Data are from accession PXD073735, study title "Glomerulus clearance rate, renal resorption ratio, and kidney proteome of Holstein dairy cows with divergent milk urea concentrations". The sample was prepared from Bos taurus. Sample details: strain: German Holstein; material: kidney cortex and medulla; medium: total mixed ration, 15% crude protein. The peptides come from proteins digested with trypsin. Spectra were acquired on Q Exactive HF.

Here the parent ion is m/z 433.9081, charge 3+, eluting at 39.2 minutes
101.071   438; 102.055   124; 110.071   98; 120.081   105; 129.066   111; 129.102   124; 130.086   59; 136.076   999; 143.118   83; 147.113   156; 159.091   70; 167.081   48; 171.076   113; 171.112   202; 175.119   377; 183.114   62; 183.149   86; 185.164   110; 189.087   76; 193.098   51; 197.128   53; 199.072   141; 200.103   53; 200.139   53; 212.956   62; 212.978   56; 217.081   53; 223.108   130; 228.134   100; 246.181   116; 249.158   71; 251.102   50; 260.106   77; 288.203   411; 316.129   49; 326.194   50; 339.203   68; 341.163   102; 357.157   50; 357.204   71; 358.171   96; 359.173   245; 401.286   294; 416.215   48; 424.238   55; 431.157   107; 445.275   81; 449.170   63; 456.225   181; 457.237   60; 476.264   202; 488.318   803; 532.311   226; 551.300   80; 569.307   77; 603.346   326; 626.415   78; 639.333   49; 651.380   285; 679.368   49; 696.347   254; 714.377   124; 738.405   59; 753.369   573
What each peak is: 147.113 y1+, 246.181 y2+, 445.275 y4+, 532.311 y5+, 603.346 y6+, 260.106 b2+, 359.173 b3+, 456.225 b4+, 569.307 b5+, 129.102 y1-H2O+, 130.086 y1-NH3+, 714.377 y7-NH3+, 357.204 y7-H2O++, 341.163 b3-H2O+, 551.300 b5-H2O+, 101.071 a1+, 339.203 internal PLQ, 358.171 internal QASA
Proposed sequence: QMVPLQASAQVK
Estimated confidence: 0.99
Not ruled out: none
Molecular formula: C56H98N16O17S
Backbone bonds with an ion: 9 of 11
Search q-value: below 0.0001
Protein: Solute carrier family 22 member 6 (SLC22A6, Q864Z3)
Location: 537-548
Neutral mass: 1298.702 Da
Order not fixed by the main ion series: Q1-M2, A9-Q10